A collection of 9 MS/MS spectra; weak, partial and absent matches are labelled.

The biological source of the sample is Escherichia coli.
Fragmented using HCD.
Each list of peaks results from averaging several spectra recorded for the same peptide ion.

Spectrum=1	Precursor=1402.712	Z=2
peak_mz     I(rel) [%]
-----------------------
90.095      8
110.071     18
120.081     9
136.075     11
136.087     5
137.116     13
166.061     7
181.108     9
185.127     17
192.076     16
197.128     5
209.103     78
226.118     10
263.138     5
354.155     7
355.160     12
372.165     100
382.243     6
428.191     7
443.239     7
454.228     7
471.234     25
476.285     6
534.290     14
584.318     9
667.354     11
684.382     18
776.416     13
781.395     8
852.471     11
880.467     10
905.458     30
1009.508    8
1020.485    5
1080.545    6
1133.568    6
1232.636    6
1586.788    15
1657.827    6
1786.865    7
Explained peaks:
  209.103 b2 +AH
  372.165 b3 +Y
  471.234 b4 +V
  584.318 b5 +L
  354.155 b3-H2O
  667.354 b6-CH4SO
  781.395 b7-CH4SO
  880.467 b8-CH4SO
  1009.508 b9-CH4SO
  181.108 a2
  443.239 a4
  226.118 int PQ
  263.138 int YV
  355.160 int PQE
  454.228 int PQEV
  110.071 imm H
  120.081 imm F
  136.075 imm Y
Call: AHYVLM(ox)NVEA(me3)PQEVIDELETTFR(me3)
Conf.: 60%
Runners-up: n/a

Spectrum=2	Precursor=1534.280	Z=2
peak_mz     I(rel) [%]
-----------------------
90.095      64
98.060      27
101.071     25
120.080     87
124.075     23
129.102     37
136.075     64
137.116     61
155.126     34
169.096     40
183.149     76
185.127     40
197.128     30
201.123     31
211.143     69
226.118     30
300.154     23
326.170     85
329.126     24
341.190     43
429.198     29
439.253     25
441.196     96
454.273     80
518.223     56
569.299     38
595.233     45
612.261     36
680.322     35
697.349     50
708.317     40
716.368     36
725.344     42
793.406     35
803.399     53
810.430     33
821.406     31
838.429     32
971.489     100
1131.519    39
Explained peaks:
  155.126 y1 +K(+8)
  341.190 y3 +GE
  454.273 y4 +L
  569.299 y5 +D
  716.368 y6 +F
  803.399 y7 +S
  971.489 y9 +PA
  1131.519 y10 +C(cam)
  211.143 b2 +LP
  439.253 b4 +LD
  725.344 b7 +DNG
  838.429 b8 +I
  137.116 y1-H2O
  708.317 b7-NH3
  821.406 b8-NH3
  183.149 a2
  697.349 a7
  810.430 a8
  169.096 int PA
  300.154 int LGE
  326.170 int PLD
  329.126 int C(cam)PA
  441.196 int PLDD
  518.223 int PASFD
  612.261 int PLDDNG
  120.080 imm F
Call: LPLDDNGILFIENVGNLVC(cam)PASFDLGEK(+8)
Conf.: 90%
Runners-up: n/a

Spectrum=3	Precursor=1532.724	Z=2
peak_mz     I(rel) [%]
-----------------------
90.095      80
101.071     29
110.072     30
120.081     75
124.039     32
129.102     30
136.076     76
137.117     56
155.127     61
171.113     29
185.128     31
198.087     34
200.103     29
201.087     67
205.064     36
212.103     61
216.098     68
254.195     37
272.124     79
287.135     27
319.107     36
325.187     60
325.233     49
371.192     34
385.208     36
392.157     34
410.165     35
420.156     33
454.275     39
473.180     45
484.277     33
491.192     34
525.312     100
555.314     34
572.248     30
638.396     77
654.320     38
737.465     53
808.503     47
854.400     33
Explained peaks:
  136.076 imm Y
Call: (cm)-M(ox)NTAVGDEGGYAPNLGSNAEALAVIAEAVK(cm)
Conf.: 60%
Runners-up: n/a

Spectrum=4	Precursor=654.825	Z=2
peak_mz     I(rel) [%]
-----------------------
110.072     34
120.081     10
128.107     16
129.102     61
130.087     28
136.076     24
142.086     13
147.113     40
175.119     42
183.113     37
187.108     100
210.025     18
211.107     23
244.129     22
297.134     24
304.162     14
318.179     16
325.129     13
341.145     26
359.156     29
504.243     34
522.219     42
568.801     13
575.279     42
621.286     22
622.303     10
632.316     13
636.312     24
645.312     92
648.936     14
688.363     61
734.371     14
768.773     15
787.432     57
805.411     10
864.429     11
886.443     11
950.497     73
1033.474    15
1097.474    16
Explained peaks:
  147.113 y1 +K
  318.179 y3 +GN
  504.243 y5 +GE
  575.279 y6 +A
  688.363 y7 +L
  787.432 y8 +V
  950.497 y9 +Y
  568.801 y10 2+ +K(cm)
  359.156 b3 +DGK(cm)
  522.219 b4 +Y
  621.286 b5 +V
  734.371 b6 +L
  805.411 b7 +A
  129.102 y1-H2O
  130.087 y1-NH3
  244.129 y2-NH3
  341.145 b3-H2O
  136.076 imm Y
Call: DGK(cm)YVLAGEGNK
Conf.: 99%
Runners-up: n/a

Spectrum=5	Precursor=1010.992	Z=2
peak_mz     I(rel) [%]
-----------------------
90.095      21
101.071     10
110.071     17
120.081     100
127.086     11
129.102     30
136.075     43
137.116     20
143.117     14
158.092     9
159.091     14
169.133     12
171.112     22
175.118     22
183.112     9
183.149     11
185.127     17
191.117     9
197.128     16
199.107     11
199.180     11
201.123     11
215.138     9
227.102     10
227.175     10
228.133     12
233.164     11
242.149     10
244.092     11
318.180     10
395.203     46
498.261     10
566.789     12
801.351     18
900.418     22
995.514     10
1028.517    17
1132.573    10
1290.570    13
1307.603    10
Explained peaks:
  175.118 y1 +R
  395.203 y3 +YG
  801.351 y7
  900.418 y8 +V
  1290.570 y11 +FQD
  171.112 b2 +VA
  318.180 b3 +F
  158.092 y1-NH3
  143.117 a2
  242.149 int AGL
  244.092 int QD
  101.071 imm Q
  120.081 imm F
  136.075 imm Y
Call: VAFAGLK(co2)FQDVGSFDYGR
Conf.: 90%
Runners-up: n/a

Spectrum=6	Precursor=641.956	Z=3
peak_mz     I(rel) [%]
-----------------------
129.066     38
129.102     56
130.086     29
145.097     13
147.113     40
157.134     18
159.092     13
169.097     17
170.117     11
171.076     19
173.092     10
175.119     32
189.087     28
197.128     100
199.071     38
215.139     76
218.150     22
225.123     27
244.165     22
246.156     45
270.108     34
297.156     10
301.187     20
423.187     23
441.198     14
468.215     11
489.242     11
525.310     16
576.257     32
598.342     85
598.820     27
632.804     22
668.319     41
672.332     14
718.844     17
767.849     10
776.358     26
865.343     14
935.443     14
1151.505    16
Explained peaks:
  175.119 y1 +R
  246.156 y2 +A
  489.242 y4 +NE
  225.123 b2-H2O
  441.198 b4-H2O
  215.139 a2
Call: EIDTAIC(cam)AKTDGC(cam)NEAR
Conf.: 60%
Runners-up: n/a

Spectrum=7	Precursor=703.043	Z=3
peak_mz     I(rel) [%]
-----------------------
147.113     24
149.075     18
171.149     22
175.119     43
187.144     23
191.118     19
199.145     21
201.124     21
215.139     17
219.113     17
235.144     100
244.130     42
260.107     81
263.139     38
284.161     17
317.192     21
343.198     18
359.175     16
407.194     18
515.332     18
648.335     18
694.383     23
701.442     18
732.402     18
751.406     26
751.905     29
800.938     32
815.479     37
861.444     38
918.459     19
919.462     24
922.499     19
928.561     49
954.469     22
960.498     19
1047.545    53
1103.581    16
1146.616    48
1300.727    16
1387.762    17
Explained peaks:
  175.119 y1 +R
  317.192 y3 +AA
  751.905 y14 2+
  263.139 b2 +VY
  407.194 b4 +SG
  343.198 y6-NH3 2+
  235.144 a2
  244.130 int SGV
Call: VYSGVVNSGDTVLNSVK(pam)AAR
Conf.: 90%
Runners-up: n/a

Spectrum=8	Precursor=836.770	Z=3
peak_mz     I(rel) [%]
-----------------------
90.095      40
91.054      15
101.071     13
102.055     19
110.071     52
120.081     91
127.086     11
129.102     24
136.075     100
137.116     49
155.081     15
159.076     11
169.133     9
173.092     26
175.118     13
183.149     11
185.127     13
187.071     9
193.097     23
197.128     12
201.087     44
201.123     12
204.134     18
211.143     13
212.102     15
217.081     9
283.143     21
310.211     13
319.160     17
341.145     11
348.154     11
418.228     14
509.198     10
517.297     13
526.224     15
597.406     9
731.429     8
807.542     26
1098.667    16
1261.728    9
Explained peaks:
  204.134 y2 +GK
  319.160 y3 +D
  418.228 y4 +V
  517.297 y5 +V
  731.429 y7 +TI
  129.102 y1-H2O
  348.154 int AEF
  101.071 imm Q
  102.055 imm E
  120.081 imm F
  136.075 imm Y
Call: VMNMQVK(+8)AEFYSEVLTIVVDGK
Conf.: 60%
Runners-up: n/a

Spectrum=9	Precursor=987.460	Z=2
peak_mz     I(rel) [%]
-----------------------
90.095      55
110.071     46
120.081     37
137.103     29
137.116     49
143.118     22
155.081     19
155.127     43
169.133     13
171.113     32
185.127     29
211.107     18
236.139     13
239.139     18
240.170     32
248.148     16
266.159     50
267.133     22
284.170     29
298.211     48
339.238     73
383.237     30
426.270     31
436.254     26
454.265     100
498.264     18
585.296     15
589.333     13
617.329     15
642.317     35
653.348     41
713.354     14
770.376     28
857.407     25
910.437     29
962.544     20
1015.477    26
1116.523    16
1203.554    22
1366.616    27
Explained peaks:
  171.113 b2 +VA
  910.437 b8
  454.265 b4-H2O
  143.118 a2
Call: VAM(cam)LSYSTGTSGAGSDVE(cam)K
Conf.: 20%
Runners-up: VAM(cam)LSYSTGTSGAGSD(cam)VEK, 20%; VAMLSYSTGTSGAGSD(cam)VE(cam)K, 10%
The fragments leave the site open.